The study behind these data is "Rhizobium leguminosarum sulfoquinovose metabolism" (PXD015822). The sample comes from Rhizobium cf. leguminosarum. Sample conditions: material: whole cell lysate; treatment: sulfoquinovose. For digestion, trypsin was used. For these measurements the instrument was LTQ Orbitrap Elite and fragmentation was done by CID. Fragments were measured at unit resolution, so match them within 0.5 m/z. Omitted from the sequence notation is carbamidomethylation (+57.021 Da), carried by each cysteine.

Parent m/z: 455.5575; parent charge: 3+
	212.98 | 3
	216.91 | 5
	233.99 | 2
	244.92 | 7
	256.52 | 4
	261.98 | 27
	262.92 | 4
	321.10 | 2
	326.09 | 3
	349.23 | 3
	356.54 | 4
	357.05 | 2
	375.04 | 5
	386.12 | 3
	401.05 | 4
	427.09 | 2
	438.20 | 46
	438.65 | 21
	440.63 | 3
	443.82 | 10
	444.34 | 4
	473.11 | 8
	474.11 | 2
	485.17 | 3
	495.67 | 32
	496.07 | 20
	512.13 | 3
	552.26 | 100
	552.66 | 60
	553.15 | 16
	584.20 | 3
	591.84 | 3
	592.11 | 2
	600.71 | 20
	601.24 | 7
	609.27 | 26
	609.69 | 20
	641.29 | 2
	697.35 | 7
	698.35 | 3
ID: FNLDYAEHISR, almost certain
Modifications: none | Monoisotopic mass: 1363.6521 Da | Mass error: -1.0 ppm | Backbone bonds with an ion: 5 of 10 | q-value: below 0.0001 | Measured neutral mass: 1363.651 Da
Marked peaks:
a2 233.99
y2 or b2 261.98
y5++ 321.10
y6++ 356.54
y7++ 438.20
b4-NH3 473.11
b4-NH3 isotope 474.11
y8++ or b8++ 495.67
y4 512.13
y9++ or b9++ 552.26
y10-NH3++ or y10-H2O++ 600.71
y10++ 609.27
y5 641.29